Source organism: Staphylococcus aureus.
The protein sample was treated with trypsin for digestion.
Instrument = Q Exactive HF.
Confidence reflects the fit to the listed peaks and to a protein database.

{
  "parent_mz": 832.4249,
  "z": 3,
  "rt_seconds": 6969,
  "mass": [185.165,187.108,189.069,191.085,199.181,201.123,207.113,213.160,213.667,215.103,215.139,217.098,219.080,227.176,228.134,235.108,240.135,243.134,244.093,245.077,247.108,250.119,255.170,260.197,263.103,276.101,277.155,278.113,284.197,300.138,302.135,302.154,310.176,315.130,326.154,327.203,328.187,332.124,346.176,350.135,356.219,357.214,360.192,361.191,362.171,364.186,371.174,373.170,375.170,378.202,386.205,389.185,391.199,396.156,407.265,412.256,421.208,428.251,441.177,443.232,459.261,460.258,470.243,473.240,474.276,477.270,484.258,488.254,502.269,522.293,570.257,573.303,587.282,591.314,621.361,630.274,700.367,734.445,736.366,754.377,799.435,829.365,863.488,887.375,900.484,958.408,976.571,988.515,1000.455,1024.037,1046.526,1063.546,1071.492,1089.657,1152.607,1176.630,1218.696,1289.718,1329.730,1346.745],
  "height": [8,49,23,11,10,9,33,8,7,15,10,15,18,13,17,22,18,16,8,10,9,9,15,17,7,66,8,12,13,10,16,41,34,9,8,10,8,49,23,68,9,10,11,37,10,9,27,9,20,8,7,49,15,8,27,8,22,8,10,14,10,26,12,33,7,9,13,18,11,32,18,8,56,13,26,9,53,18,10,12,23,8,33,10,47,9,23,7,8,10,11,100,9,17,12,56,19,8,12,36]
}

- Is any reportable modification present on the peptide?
  No modification to report.

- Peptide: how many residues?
  22 residues in total.

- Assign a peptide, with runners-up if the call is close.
  - FSDVAGADEEKQELIEIVDFLK	99%

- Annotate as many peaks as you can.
  - y2, 260.20
- y3, 407.27
- y4, 522.29
- y5, 621.36
- y6, 734.45
- y7, 863.49
- y8, 976.57
- y9, 1089.66
- y10, 1218.70
- y17++, 988.52
- y18++, 1024.04
- b2, 235.11
- b3, 350.14
- y11-NH3, 1329.73
- b2-H2O, 217.10
- b3-H2O, 332.12
- a2, 207.11
- internal VAG, 228.13
- internal GAD, 244.09
- internal SDV, 302.14
- internal AGAD, 315.13
- internal IVD, 328.19
- internal ELI, 356.22
- internal VDF, 362.17
- internal SDVA, 373.17
- internal EKQ, 386.21

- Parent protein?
  ATP-dependent zinc metalloprotease FtsH (ftsH, A0A0E7WS66), residues 164 to 185 (not unique: other genes encoding it, 1).

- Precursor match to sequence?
  The expected m/z is 832.4232, making the error +2.0 ppm.